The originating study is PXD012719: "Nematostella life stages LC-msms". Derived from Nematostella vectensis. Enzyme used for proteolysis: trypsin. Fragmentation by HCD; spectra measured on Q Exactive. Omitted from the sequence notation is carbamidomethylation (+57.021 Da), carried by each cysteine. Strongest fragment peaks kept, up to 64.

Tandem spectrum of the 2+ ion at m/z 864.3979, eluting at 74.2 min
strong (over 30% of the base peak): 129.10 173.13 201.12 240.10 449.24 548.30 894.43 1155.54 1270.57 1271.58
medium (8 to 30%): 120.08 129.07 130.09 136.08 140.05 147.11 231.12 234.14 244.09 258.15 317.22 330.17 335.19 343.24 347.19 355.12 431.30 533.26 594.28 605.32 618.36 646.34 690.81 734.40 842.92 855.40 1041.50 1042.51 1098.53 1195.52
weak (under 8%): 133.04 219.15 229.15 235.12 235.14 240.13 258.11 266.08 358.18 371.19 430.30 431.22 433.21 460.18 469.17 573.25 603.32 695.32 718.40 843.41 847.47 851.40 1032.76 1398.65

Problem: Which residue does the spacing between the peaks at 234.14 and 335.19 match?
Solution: The gap equals 101.05 and corresponds to threonine (T), which has a residue mass of 101.05.

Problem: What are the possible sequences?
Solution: SLEQDGGFCSVVNTSK
Estimated confidence: 99%
Alternatives: nothing close

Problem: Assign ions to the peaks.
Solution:
y1+	147.11
y2+	234.14
y3+	335.19
y4+	449.24
y5+	548.30
y7+	734.40
y8+	894.43
y9+	1041.50
y10+	1098.53
y11+	1155.54
y12+	1270.57
b2+	201.12
b3+	330.17
b5+	573.25
y1-H2O+	129.10
y1-NH3+	130.09
y4-H2O+	431.22
y13-H2O++	690.81
a2+	173.13
precursor-H2O++	855.40
internal EQ-H2O	240.10
internal QD	244.09
internal EQ	258.11
internal LEQ	371.19
imm(F)	120.08
imm(C(cam))	133.04
y12+ 13C	1271.58

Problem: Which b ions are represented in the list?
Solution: b2, b3 and b5.

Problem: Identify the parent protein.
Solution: Uncharacterized protein (NEMVEDRAFT_v1g205348, A7S1H5), residues 95 to 110.

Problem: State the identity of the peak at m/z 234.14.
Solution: It is y2+ at m/z 234.14: the last 2 residues (SK), charge 1+.